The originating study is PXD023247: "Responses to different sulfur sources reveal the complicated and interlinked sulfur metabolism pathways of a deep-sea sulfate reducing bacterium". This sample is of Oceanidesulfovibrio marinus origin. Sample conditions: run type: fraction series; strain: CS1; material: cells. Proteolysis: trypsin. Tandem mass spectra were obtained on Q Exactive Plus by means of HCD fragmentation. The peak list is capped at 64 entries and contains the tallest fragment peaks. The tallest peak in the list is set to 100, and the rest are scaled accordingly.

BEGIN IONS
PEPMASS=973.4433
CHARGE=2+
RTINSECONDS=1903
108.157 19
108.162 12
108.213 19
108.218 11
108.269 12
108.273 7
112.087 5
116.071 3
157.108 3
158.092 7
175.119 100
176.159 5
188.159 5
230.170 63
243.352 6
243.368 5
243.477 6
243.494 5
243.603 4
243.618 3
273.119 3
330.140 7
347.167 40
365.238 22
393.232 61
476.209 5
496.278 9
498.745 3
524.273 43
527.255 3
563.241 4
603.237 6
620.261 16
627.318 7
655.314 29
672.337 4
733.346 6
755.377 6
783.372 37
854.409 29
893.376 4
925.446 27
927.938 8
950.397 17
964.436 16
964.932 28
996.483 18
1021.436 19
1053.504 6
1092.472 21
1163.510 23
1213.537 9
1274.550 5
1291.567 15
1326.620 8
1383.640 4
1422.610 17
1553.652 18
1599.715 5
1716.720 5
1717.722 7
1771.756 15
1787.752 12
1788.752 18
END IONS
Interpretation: [+229.1629]-YMMQAAAGC[+57.0215]IGSEGDR (99%)
Modified residues: a TMT 6/10/11-plex tag on the N-terminus and carbamidomethylation on C9
Formula: C76[13C]4H129N22[15N]O27S3
Theoretical neutral mass: 1944.8695 Da
Precursor error: +1.3 ppm
Explained intensity: 81%
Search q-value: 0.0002
Protein match: glutamate synthase (NADPH) (DQK91_01380, A0A6P1ZLD3)
Position in protein: 448-463
Precursor neutral mass: 1944.872 Da
Residues the ladder does not order: G14-D15
Identified fragments:
175.119 → y1+
230.170 → intact tag
393.232 → b1+
524.273 → b2+
347.167 → y3+
783.372 → b4+
655.314 → b3+
854.409 → b5+
964.932 → prec-NH3++
925.446 → b6+
1163.510 → y12+
365.238 → a1+
1092.472 → y11+
1021.436 → y10+
996.483 → b7+
1553.652 → y15+
1422.610 → y14+
950.397 → y9+
964.436 → prec-H2O++
620.261 → y6+
1291.567 → y13+
1771.756 → b15+
1213.537 → b9+
496.278 → a2+
1326.620 → b10+
158.092 → y1-NH3+
330.140 → y3-NH3+
627.318 → a3+
755.377 → a4+
1053.504 → b8+
603.237 → y6-NH3+
733.346 → y7+
1599.715 → b13+
476.209 → y4+
1274.550 → y13-NH3+
112.087 → imm. R-NH3
893.376 → y8+
563.241 → y5+
1383.640 → b11+
157.108 → y1-H2O+
273.119 → y2-NH3+